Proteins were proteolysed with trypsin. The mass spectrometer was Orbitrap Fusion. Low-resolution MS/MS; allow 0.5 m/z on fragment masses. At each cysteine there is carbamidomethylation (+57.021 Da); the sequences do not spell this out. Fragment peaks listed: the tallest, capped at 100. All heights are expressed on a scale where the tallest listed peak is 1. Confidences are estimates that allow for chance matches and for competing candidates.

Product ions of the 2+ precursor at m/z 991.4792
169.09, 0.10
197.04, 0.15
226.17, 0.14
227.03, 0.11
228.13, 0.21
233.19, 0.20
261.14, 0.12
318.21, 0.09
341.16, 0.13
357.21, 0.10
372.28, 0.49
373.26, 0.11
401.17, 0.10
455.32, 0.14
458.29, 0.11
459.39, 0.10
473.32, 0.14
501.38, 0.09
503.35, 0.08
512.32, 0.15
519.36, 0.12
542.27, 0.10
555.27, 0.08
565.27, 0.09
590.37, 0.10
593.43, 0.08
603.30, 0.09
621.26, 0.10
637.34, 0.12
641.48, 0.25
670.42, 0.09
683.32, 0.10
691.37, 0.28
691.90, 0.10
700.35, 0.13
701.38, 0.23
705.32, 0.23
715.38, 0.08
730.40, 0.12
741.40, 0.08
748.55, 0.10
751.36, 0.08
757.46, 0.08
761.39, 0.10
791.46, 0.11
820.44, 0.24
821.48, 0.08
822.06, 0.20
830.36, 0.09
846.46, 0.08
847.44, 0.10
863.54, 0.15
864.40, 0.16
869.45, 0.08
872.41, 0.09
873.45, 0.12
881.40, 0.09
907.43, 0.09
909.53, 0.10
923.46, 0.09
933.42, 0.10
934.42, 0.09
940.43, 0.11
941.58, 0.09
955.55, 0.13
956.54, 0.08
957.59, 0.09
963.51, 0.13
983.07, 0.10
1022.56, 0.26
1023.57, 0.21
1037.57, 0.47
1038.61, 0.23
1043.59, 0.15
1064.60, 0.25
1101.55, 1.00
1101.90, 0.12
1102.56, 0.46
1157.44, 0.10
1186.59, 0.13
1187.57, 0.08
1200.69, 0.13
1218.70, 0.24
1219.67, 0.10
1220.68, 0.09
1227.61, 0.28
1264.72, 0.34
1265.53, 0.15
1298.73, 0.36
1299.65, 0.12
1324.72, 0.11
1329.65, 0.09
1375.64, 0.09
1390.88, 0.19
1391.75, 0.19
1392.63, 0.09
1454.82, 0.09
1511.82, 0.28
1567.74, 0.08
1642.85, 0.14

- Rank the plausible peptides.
  FIGTGNQYPAIDWM[Oxidation]PQK
Reliability: near certain, 99%
Other possibilities: -

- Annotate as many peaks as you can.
  233.19 a(2)
261.14 b(2)
318.21 b(3)
372.28 y(3)
373.26 y(3) iso1
401.17 b(4)-H2O
458.29 b(5)-H2O
501.38 y(4)-H2O
519.36 y(4)
590.37 b(6)
700.35 b(7)-H2O
701.38 b(7)-NH3
705.32 y(5)
820.44 y(6)
821.48 y(6) iso1
863.54 b(8)-H2O
864.40 b(8)-NH3
881.40 b(8)
933.42 y(7)
1101.55 y(9)
1264.72 y(10)
1265.53 y(10) iso1
1375.64 y(11)-NH3

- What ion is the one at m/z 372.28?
  The ion observed at m/z 372.28 is y(3). It represents the last 3 residues (PQK), charge 1+.

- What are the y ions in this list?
  y3, y4, y5, y6, y7, y9 and y10.